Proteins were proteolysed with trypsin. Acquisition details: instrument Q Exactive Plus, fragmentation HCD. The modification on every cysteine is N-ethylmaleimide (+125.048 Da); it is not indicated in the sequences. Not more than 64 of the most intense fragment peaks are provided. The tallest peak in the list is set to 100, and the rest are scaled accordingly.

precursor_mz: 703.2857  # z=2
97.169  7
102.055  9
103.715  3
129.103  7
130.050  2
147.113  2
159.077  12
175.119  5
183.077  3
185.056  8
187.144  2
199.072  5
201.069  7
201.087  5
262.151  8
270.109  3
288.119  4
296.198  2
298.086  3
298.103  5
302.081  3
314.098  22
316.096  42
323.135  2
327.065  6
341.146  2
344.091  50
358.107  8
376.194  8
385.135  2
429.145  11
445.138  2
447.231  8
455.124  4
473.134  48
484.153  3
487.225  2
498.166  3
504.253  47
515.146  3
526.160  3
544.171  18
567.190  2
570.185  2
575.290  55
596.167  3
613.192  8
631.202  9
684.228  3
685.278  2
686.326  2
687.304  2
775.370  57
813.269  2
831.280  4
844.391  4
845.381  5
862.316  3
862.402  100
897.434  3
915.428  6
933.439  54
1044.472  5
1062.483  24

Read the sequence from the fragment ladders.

The precursor ion at m/z 703.2857 carries charge 2+, so its neutral mass is 1404.557 Da.

y series (read from the C-terminus; start 19.018, water plus a proton):
y1 175.119: +156.101 = R
y2 262.151: +87.032 = S
y3 376.194: +114.043 = N
y4 447.231: +71.037 = A
y5 504.253: +57.022 = G
y6 575.290: +71.037 = A
y8 775.370: +200.080 = possibly A + E
y9 862.402: +87.032 = S
y10 933.439: +71.037 = A
y11 1062.483: +129.044 = E
What remains between the final y ion and the whole peptide (MH+)? 343.08 = possibly C(+125.05) + D

b series (read from the N-terminus; start 1.007, a proton):
b2 344.091: +343.084 = possibly C(+125.05) + D
b3 473.134: +129.043 = E
b4 544.171: +71.037 = A
b5 631.202: +87.031 = S
b7 831.280: +200.078 = possibly A + E

These steps get as far as [343.084 Da]EAS[200.078 Da]AGANSR, leaving the gaps open.

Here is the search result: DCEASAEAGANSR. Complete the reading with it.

343.084: DC[+125.0477], 343.084 by calculation
200.078: AE, 200.080 by calculation
Total: 1404.558 Da calculated, 1404.557 Da from the precursor.

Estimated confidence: high
Peak identities:
| m/z | ion |
|---|---|
| 862.402 | y9+ |
| 775.370 | y8+ |
| 575.290 | y6+ |
| 933.439 | y10+ |
| 344.091 | b2+ |
| 473.134 | b3+ |
| 504.253 | y5+ |
| 316.096 | a2+ |
| 1062.483 | y11+ |
| 544.171 | b4+ |
| 159.077 | AS internal |
| 429.145 | CEA internal |
| 631.202 | b5+ |
| 102.055 | immonium E |
| 358.107 | CE internal |
| 376.194 | y3+ |
| 613.192 | b5-H2O+ |
| 447.231 | y4+ |
| 262.151 | y2+ |
| 915.428 | y10-H2O+ |
| 1044.472 | y11-H2O+ |
| 845.381 | y9-NH3+ |
| 175.119 | y1+ |
| 201.087 | EA internal |
| 288.119 | EAS internal |
| 455.124 | b3-H2O+ |
| 831.280 | b7+ |
| 844.391 | y9-H2O+ |
| 270.109 | EAS-H2O internal |
| 684.228 | b6-H2O+ |
| 183.077 | EA-H2O internal |
| 526.160 | b4-H2O+ |
| 813.269 | b7-H2O+ |
| 686.326 | y7-H2O+ |
| 487.225 | y5-NH3+ |
| 445.138 | a3+ |
| 687.304 | y7-NH3+ |